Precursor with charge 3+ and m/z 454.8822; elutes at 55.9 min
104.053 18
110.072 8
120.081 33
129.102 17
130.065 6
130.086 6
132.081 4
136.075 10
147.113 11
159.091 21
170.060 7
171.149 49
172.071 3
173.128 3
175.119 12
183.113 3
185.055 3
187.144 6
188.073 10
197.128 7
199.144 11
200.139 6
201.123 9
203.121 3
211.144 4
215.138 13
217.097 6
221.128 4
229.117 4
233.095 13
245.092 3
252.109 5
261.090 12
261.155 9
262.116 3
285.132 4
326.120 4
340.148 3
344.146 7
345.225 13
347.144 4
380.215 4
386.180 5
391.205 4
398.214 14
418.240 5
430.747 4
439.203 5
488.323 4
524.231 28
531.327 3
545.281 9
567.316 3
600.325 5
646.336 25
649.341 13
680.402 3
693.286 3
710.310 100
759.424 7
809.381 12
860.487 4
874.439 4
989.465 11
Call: MEIDDITFHNK
Posterior probability: 99%
Other contenders: none
Mods: none; Chemical formula: C59H91N15O20S; Theoretical neutral mass: 1361.6286 Da; Intensity explained: 32%; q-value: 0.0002; Organism: Segatella baroniae; Neutral mass: 1361.625 Da; Stretches of unproven order: M1-E2
Fragment matches:
147.11  y1
261.16  y2
398.21  y3
545.28  y4
646.34  y5
380.22  y6^2+
874.44  y7
989.47  y8
261.09  b2
129.10  y1-H2O
130.09  y1-NH3
233.10  a2
344.15  int(IDD)
386.18  int(TFH)
104.05  immonium M
110.07  immonium H
120.08  immonium F

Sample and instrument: Taxon: Segatella baroniae B14. enzyme=trypsin. The fragmentation method was HCD, and the measurements were made on Q Exactive HF.